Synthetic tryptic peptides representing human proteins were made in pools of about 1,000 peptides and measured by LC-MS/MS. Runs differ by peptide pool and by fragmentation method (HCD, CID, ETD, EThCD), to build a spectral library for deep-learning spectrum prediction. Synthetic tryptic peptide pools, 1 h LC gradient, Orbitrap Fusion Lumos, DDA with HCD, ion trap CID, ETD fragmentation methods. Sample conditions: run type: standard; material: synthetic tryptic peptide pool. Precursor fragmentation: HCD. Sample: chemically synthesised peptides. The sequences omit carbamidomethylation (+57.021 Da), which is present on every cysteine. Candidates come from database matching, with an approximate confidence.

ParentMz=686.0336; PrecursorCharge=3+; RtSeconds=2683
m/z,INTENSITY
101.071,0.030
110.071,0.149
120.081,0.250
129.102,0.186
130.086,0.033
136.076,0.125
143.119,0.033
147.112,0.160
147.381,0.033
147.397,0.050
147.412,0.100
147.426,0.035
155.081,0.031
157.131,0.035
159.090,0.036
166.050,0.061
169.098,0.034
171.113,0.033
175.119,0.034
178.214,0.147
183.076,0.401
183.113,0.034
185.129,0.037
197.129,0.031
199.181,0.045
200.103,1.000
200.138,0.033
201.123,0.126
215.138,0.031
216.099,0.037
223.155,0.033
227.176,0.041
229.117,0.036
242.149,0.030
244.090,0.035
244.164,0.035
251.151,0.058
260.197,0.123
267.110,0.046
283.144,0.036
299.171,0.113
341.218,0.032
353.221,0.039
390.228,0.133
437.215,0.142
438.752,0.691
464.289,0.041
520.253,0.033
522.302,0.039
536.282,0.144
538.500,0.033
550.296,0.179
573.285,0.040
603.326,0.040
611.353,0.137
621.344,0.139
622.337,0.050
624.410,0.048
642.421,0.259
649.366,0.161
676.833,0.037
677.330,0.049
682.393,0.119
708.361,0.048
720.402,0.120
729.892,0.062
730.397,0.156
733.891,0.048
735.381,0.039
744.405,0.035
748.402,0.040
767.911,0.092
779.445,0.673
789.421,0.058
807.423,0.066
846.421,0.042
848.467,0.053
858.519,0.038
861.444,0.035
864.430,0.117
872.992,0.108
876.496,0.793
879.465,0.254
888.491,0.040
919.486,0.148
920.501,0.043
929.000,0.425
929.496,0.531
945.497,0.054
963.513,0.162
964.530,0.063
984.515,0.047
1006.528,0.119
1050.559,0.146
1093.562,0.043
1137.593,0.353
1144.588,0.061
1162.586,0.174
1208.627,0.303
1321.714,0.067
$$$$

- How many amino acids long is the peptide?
  Its length is 20 residues.

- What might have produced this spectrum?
  AQVGLEHLASSSPPAFGFLK
Probability: 99%

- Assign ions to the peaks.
  101.071 Imm-Q; 110.071 Imm-H; 120.081 Imm-F; 129.102 y1-H2O; 130.086 y1-NH3; 143.119 int. GL-CO; 147.112 y1; 157.131 int. LA-CO; 169.098 int. PA; 171.113 int. GL; 183.076 b2-NH3; 185.129 int. LA; 200.103 b2; 223.155 int. HL-CO; 251.151 int. HL; 260.197 y2; 267.110 int. EH; 299.171 b3; 390.228 y7++; 437.215 int. GLEH; 438.752 y8++; 464.289 y4; 520.253 int. PAFGF; 611.353 y5; 682.393 y6; 729.892 y14++; 735.381 b7; 779.445 y7; 848.467 b8; 876.496 y8; 879.465 y17++; 929.000 y18++; 929.496 y18++ isotope; 984.515 y19-NH3++; 1006.528 b10; 1050.559 y10; 1093.562 b11; 1137.593 y11; 1162.586 b12-H2O; 1208.627 y12; 1321.714 y13

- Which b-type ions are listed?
  b2, b3, b7, b8, b10 and b11.

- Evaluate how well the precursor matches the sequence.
  A theoretical m/z of 686.0336 puts the error at 0.0 ppm.

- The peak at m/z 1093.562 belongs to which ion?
  The ion at m/z 1093.562 is b11, corresponding to the first 11 residues (AQVGLEHLASS), charge 1+.

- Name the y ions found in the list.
  y1, y2, y4, y5, y6, y7, y8, y10, y11, y12, y13, y14, y17 and y18.